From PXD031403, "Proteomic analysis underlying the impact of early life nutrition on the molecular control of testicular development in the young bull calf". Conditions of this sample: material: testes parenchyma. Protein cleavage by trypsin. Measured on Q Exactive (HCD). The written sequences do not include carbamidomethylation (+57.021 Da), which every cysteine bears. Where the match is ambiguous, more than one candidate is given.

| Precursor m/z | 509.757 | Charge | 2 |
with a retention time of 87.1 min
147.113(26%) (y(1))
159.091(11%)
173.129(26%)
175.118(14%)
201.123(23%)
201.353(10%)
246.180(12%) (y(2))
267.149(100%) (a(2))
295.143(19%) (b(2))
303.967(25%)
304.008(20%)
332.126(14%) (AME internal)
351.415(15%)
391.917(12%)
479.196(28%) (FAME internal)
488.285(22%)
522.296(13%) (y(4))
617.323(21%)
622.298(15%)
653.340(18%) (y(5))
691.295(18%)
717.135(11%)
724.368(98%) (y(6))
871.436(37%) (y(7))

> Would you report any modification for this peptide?
No, there is none to report.

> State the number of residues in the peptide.
8 residues.

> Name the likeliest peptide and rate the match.
FFAMEFVK (firm)